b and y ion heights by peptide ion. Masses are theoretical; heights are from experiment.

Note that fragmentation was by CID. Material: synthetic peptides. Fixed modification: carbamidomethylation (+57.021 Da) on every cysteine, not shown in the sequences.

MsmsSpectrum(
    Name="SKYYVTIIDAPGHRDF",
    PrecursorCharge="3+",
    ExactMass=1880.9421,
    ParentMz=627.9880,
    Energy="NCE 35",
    ions=[(833.915,100,"y14^2"),(752.383,32,"y13^2"),(728.347,26,"y6"),(400.196,21,"y7^2"),(364.677,18,"y6^2"),(858.939,9,"b15^2"),(914.411,8,"y8"),(799.385,7,"y7"),(1083.572,7,"b9"),(855.461,7,"b7"),(670.852,6,"y12^2"),(542.261,6,"b4"),(542.290,6,"b9^2"),(514.251,6,"y9^2"),(216.134,5,"b2"),(379.198,5,"b3"),(641.329,4,"b5"),(1027.496,4,"y9"),(1154.609,4,"b10"),(574.273,4,"y4"),(570.793,3,"y10^2"),(742.377,3,"b6"),(801.425,3,"b14^2"),(457.709,2,"y8^2"),(437.214,2,"y3"),(621.317,2,"y11^2"),(577.808,1,"b10^2"),(968.545,1,"b8"),(631.295,1,"y5"),(428.234,1,"b7^2"),(723.375,1,"b13^2"),(484.776,1,"b8^2"),(316.151,1,"y5^2"),(1140.580,1,"y10"),(287.640,1,"y4^2"),(1241.627,1,"y11"),(281.113,1,"y2"),(321.168,1,"b5^2"),(1308.683,1,"b12"),(190.102,1,"b3^2"),(219.111,1,"y3^2"),(1340.696,1,"y12")]
)

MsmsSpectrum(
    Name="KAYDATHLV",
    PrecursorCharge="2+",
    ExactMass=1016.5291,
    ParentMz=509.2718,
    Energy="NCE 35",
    ions=[(450.732,100,"b8^2"),(478.230,20,"b4"),(900.457,14,"b8"),(394.190,13,"b7^2"),(469.277,11,"y4"),(655.341,11,"y6"),(231.170,9,"y2"),(445.224,8,"y8^2"),(787.373,8,"b7"),(650.314,8,"b6"),(889.441,5,"y8"),(549.267,5,"b5"),(328.174,5,"y6^2"),(363.203,4,"b3"),(368.229,3,"y3"),(275.137,3,"b5^2"),(235.142,3,"y4^2"),(200.139,2,"b2"),(818.404,1,"y7"),(540.314,1,"y5")]
)

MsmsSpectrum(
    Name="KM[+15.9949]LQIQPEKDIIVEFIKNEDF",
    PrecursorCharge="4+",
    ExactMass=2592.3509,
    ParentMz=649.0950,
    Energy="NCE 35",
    ions=[(841.463,100,"b14^2"),(727.408,58,"b12^2"),(914.997,55,"b15^2"),(776.942,44,"b13^2"),(771.756,28,"b19^3"),(765.378,25,"y6"),(912.446,21,"y7"),(918.475,18,"y15^2"),(610.334,17,"b15^3"),(971.540,16,"b16^2"),(379.715,16,"b6^2"),(670.866,15,"b11^2"),(561.311,13,"b14^3"),(805.427,13,"y13^2"),(456.727,11,"y7^2"),(518.297,11,"b13^3"),(728.741,10,"b18^3"),(570.782,9,"y9^2"),(758.423,8,"b6"),(630.364,7,"b5"),(1041.489,7,"y8"),(281.113,7,"y2"),(524.199,6,"y4"),(521.248,6,"y8^2"),(517.280,6,"b4"),(773.414,5,"y19^3"),(485.274,5,"b12^3"),(612.652,4,"y15^3"),(614.324,4,"b10^2"),(447.580,4,"b11^3"),(822.426,4,"y20^3"),(371.543,4,"b9^3"),(383.193,3,"y6^2"),(556.810,3,"b9^2"),(690.727,2,"b17^3"),(1035.587,2,"b17^2"),(537.287,2,"y13^3"),(315.686,2,"b5^2"),(652.294,2,"y5"),(855.476,2,"b7"),(259.144,1,"b4^2"),(741.380,1,"y12^2"),(735.719,1,"y18^3"),(1140.557,1,"y9"),(389.222,1,"b3"),(409.885,1,"b10^3"),(410.156,1,"y3"),(492.763,1,"b8^2"),(982.504,1,"y16^2"),(683.866,1,"y11^2"),(984.518,1,"b8"),(655.339,1,"y16^3"),(580.301,1,"y14^3"),(428.241,1,"b7^2"),(1112.613,1,"b9"),(1039.046,1,"y17^2"),(276.138,1,"b2"),(1092.609,1,"b18^2"),(195.114,1,"b3^2"),(1253.641,1,"y10")]
)

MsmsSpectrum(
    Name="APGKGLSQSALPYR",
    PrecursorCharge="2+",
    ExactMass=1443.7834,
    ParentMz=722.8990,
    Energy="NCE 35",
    ions=[(1091.584,100,"y10"),(435.235,67,"y3"),(921.479,66,"y8"),(1010.563,53,"b11"),(687.380,53,"y13^2"),(638.854,50,"y12^2"),(610.343,33,"y11^2"),(706.388,30,"y6"),(548.319,24,"y4"),(834.447,22,"y7"),(524.319,20,"b6"),(1034.563,20,"y9"),(1276.701,14,"y12"),(619.356,13,"y5"),(897.479,11,"b10"),(354.214,11,"b4"),(611.351,10,"b7"),(739.410,7,"b8"),(826.442,7,"b9"),(1270.679,5,"b13"),(1219.679,4,"y11"),(411.235,4,"b5"),(546.296,3,"y10^2"),(338.182,2,"y2"),(461.243,2,"y8^2"),(370.208,2,"b8^2"),(1107.616,1,"b12"),(635.843,1,"b13^2"),(226.119,1,"b3"),(554.311,1,"b12^2"),(306.179,1,"b7^2"),(1373.754,1,"y13"),(449.243,1,"b10^2")]
)

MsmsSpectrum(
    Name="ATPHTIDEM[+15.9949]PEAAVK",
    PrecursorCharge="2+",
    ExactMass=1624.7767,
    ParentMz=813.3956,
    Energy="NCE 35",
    ions=[(727.353,100,"y13^2"),(1005.456,17,"y9"),(1219.588,13,"y11"),(890.429,12,"y8"),(614.351,11,"y6"),(1118.540,9,"y10"),(740.343,8,"b14^2"),(736.362,6,"b7"),(621.336,6,"b6"),(761.386,6,"y7"),(690.809,6,"b13^2"),(317.218,5,"y3"),(388.255,5,"y4"),(1356.646,5,"y12"),(1012.440,4,"b9"),(678.827,4,"y12^2"),(1479.678,4,"b14"),(655.290,3,"b12^2"),(517.298,3,"y5"),(508.251,3,"b5"),(1309.573,3,"b12"),(1380.610,2,"b13"),(1238.536,2,"b11"),(407.204,2,"b4"),(610.297,2,"y11^2"),(865.405,2,"b8"),(555.250,2,"b10^2"),(503.232,1,"y9^2"),(381.197,1,"y7^2"),(1453.699,1,"y13"),(619.772,1,"b11^2"),(246.181,1,"y2"),(1109.493,1,"b10"),(433.206,1,"b8^2"),(270.145,1,"b3")]
)

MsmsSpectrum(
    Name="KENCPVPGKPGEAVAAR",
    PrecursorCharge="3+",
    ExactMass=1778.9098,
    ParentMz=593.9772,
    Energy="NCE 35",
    ions=[(770.416,100,"y8"),(728.340,55,"b6"),(826.415,51,"y16^2"),(526.796,46,"y11^2"),(385.711,39,"y8^2"),(576.330,36,"y12^2"),(582.795,31,"b11^2"),(673.363,18,"y7"),(1010.509,17,"b9"),(487.299,14,"y5"),(761.893,14,"y15^2"),(532.218,12,"b4"),(554.284,11,"b10^2"),(616.341,10,"y6"),(882.414,9,"b8"),(1052.585,8,"y11"),(624.857,7,"y13^2"),(704.872,7,"y14^2"),(416.262,7,"y4"),(803.406,6,"b16^2"),(732.369,5,"b14^2"),(449.759,4,"y9^2"),(317.193,3,"y3"),(629.271,3,"b5"),(767.888,3,"b15^2"),(258.145,3,"b2"),(372.188,3,"b3"),(647.316,3,"b12^2"),(441.711,3,"b8^2"),(175.119,3,"y1"),(246.156,2,"y2"),(898.510,2,"y9"),(955.532,2,"y10"),(244.153,2,"y5^2"),(315.139,2,"b5^2"),(413.200,2,"b7^2"),(337.185,1,"y7^2"),(1248.706,1,"y13"),(1164.583,1,"b11"),(1151.653,1,"y12"),(1293.626,1,"b12"),(1107.562,1,"b10"),(1364.663,1,"b13")]
)

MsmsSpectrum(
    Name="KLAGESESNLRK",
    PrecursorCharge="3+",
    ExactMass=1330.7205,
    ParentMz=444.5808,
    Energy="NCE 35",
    ions=[(602.320,100,"y11^2"),(545.778,73,"y10^2"),(309.190,37,"y5^2"),(417.227,24,"y7^2"),(510.259,19,"y9^2"),(617.373,10,"y5"),(593.315,9,"b11^2"),(715.362,7,"b7"),(499.287,5,"b5"),(530.341,5,"y4"),(416.298,4,"y3"),(586.320,3,"b6"),(303.214,3,"y2"),(242.186,3,"b2"),(833.448,2,"y7"),(147.113,1,"y1"),(265.674,1,"y4^2"),(481.749,1,"y8^2"),(746.416,1,"y6"),(373.711,1,"y6^2"),(370.245,1,"b4"),(313.223,1,"b3"),(1019.512,1,"y9"),(401.701,1,"b8^2"),(358.185,1,"b7^2"),(157.115,1,"b3^2"),(962.490,1,"y8"),(916.437,1,"b9"),(515.264,1,"b10^2"),(802.394,1,"b8"),(208.653,1,"y3^2"),(293.663,1,"b6^2"),(152.111,1,"y2^2"),(250.147,1,"b5^2"),(1090.549,1,"y10")]
)

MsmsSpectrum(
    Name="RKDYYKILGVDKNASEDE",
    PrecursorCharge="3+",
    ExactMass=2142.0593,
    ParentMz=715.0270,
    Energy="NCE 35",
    ions=[(540.814,100,"b8^2"),(940.997,91,"b16^2"),(484.272,67,"b7^2"),(1063.454,58,"y10"),(832.960,52,"b14^2"),(998.510,43,"b17^2"),(618.859,32,"b10^2"),(876.476,30,"b15^2"),(676.372,30,"b11^2"),(854.452,26,"b6"),(427.730,25,"b6^2"),(1176.538,23,"y11"),(907.364,23,"y8"),(569.324,17,"b9^2"),(532.231,14,"y10^2"),(872.425,14,"y15^2"),(726.357,13,"b5"),(1006.432,12,"y9"),(792.337,12,"y7"),(740.420,12,"b12^2"),(400.230,11,"b3"),(967.536,9,"b7"),(797.441,9,"b13^2"),(263.087,8,"y2"),(645.315,6,"y12^2"),(1289.622,6,"y12"),(550.199,5,"y5"),(563.294,5,"b4"),(479.162,4,"y4"),(588.773,4,"y11^2"),(1080.620,4,"b8"),(664.242,3,"y6"),(993.986,3,"y17^2"),(929.939,2,"y16^2"),(1351.737,2,"b11"),(285.203,1,"b2"),(1236.710,1,"b10"),(503.720,1,"y9^2"),(392.130,1,"y3"),(1137.641,1,"b9"),(363.682,1,"b5^2"),(454.186,1,"y8^2"),(282.150,1,"b4^2"),(1417.717,1,"y13"),(709.362,1,"y13^2")]
)

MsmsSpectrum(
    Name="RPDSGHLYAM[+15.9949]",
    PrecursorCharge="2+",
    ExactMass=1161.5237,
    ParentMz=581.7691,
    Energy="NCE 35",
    ions=[(499.246,100,"b9^2"),(463.728,84,"b8^2"),(763.385,52,"b7"),(382.196,48,"b7^2"),(650.297,34,"y5"),(650.300,34,"b6"),(926.448,33,"b8"),(325.652,19,"y5^2"),(325.654,19,"b6^2"),(237.090,17,"y2"),(400.154,16,"y3"),(369.188,15,"b3"),(997.485,15,"b9"),(513.238,12,"y4"),(513.242,12,"b5"),(794.350,11,"y7"),(254.161,10,"b2"),(909.377,8,"y8"),(455.192,5,"y8^2"),(166.053,5,"y1"),(1006.430,1,"y9"),(456.220,1,"b4"),(707.318,1,"y6"),(503.719,1,"y9^2"),(397.679,1,"y7^2"),(354.163,1,"y6^2"),(257.124,1,"b5^2")]
)